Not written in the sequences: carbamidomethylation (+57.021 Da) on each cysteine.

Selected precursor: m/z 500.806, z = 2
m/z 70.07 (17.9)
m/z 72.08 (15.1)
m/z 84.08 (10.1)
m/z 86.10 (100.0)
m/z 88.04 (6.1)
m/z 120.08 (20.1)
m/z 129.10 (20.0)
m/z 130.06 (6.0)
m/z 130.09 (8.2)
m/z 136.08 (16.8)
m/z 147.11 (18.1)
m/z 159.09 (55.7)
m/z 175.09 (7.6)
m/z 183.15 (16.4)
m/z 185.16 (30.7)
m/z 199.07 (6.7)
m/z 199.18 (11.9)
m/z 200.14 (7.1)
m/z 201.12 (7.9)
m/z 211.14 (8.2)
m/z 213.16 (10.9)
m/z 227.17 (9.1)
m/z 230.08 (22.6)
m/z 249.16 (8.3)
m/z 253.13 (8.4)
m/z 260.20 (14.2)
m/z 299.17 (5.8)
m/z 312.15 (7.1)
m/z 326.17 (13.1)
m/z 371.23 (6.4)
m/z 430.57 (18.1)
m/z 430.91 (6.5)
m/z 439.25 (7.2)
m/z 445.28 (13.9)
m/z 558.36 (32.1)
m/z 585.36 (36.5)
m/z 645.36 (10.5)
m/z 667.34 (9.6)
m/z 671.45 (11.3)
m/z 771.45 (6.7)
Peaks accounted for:
147.11	y1 +K
445.28	y4 +AIN
558.36	y5 +I
671.45	y6 +L
129.10	y1-H2O
130.09	y1-NH3
312.15	b3-H2O
299.17	int. AIN
84.08	imm. K-NH3
86.10	imm. L/I
88.04	imm. D
Candidate: TIDLIAINK
Posterior probability: 98%
Modifications: none | Chemical formula: C45H81N11O14 | Monoisotopic mass: 999.5964 Da | Measured neutral mass: 999.597 Da | Residues the ladder does not order: T1-D3, A6-N8

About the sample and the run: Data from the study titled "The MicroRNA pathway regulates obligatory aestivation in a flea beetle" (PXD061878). The sample was taken from Psylliodes chrysocephalus. Conditions of this sample: material: whole body, adult females (pool of 4). The digesting enzyme was trypsin. The instrument was Q Exactive, and the fragmentation method was HCD.